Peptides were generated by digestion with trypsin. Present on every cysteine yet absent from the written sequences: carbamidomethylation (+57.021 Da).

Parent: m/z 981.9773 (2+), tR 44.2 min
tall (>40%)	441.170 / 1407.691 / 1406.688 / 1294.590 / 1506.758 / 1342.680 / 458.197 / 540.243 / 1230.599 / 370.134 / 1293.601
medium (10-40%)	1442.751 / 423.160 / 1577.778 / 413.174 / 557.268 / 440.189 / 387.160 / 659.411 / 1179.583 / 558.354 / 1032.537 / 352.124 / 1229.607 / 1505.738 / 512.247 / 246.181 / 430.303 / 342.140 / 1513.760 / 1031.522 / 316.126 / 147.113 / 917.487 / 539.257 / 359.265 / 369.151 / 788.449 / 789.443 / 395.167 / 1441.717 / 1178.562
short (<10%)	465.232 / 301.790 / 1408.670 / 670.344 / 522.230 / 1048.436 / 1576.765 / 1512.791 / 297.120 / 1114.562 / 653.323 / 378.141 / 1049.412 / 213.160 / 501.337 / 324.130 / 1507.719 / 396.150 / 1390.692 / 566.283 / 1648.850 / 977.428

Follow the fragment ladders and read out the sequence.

From precursor m/z 981.9773 and charge 2+, the neutral mass comes to 1961.940 Da.

We read the y series from the C-terminus, starting from water plus a proton (19.018):
y1 147.113: +128.095 = K
y2 246.181: +99.068 = V
y3 359.265: +113.084 = L/I
y4 430.303: +71.038 = A
y5 501.337: +71.034 = A
y6 558.354: +57.017 = G
y7 659.411: +101.057 = T
y8 788.449: +129.038 = E
y9 917.487: +129.038 = E
y10 1031.522: +114.035 = N
y11 1178.562: +147.040 = M(+15.99)
y12 1293.601: +115.039 = D
y13 1406.688: +113.087 = L/I
y14 1505.738: +99.050 = V
y15 1576.765: +71.027 = A
Step from the final y ion to the whole peptide (MH+): 386.18 = an unread stretch

Beginning at a proton (1.007), read the b ions from the N-terminus:
b ion 316.126: +315.119 = possibly E + W
b ion 387.160: +71.034 = A
b ion 458.197: +71.037 = A
b ion 557.268: +99.071 = V
b ion 670.344: +113.076 = L/I

Reading, N- to C-terminus: <315.119>AAVLDM(ox)NEETGAALVK (unresolved stretches are given as masses). Read L as L or I.

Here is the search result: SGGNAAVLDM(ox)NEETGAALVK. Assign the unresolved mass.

- SGGN: calculated 315.118, observed 315.119
Total: 1961.936 Da calculated, 1961.940 Da from the precursor.

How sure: 0.99
Marked peaks:
147.11: y1
246.18: y2
359.27: y3
430.30: y4
501.34: y5
558.35: y6
659.41: y7
788.45: y8
917.49: y9
1031.52: y10
1178.56: y11
1293.60: y12
1406.69: y13
1505.74: y14
1576.77: y15
316.13: b4
387.16: b5
458.20: b6
557.27: b7
670.34: b8
1342.68: y13-CH4SO
1512.79: y15-CH4SO
369.15: b5-H2O
370.13: b5-NH3
440.19: b6-H2O
441.17: b6-NH3
539.26: b7-H2O
540.24: b7-NH3
653.32: b8-NH3
213.16: internal VL
1407.69: y13 13C